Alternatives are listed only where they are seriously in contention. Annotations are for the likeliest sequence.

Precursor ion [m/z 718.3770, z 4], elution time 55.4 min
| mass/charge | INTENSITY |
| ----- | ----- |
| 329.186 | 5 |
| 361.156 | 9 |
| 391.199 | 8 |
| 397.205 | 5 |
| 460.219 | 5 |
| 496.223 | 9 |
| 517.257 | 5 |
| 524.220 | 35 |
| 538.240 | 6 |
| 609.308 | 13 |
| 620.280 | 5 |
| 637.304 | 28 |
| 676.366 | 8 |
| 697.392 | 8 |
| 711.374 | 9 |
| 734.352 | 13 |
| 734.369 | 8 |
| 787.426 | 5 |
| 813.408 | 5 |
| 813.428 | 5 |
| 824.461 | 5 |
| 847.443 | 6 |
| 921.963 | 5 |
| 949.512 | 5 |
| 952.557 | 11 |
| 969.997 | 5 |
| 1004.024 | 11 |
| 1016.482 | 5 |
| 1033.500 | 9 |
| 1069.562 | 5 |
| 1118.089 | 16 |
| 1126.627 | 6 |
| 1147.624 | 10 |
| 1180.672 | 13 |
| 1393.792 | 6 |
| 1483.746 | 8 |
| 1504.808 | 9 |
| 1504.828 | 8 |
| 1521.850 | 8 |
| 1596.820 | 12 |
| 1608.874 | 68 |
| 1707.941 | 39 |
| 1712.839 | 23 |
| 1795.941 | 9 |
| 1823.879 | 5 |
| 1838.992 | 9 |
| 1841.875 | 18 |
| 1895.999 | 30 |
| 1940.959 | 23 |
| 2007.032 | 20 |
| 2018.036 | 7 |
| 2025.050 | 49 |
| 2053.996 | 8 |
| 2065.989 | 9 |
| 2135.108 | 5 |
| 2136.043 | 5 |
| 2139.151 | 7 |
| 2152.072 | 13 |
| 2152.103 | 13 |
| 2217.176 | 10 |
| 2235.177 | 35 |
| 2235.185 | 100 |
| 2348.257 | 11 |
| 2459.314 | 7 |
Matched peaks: 329.186 -> y3-H2O; 361.156 -> b3; 391.199 -> int NYI; 397.205 -> int PIEG; 460.219 -> b4-CH4SO; 496.223 -> a4; 524.220 -> b4; 609.308 -> a5; 620.280 -> b5-NH3; 637.304 -> b5; 711.374 -> y6; 734.352 -> b6; 824.461 -> y7; 847.443 -> b7; 952.557 -> y8; 1004.024 -> y18-NH3(2+); 1016.482 -> b9-NH3; 1033.500 -> b9; 2007.032 -> y18-NH3; 2217.176 -> y20-NH3
Matches:
  M(ox)VNYIPIEGMVSQNVLNKIHNIEAK (confidence 90%)
Mods: oxidation on M1
Precursor mass error: -1.4 ppm
Bond coverage: 9 of 24
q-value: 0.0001
Protein: DUF4403 family protein (D1632_02545, A0A3M7LI18)
Protein positions: 167-191
Precursor neutral mass: 2869.479 Da

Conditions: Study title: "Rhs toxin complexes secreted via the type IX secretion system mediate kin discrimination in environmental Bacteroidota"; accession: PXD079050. Organism(s): Chryseobacterium nematophagum. Experimental condition: material: culture supernatant (secreted proteins); genotype: wild type; time: overnight culture; extract: TCA precipitation. Proteins were digested with trypsin. What were the spectra measured on? timsTOF HT.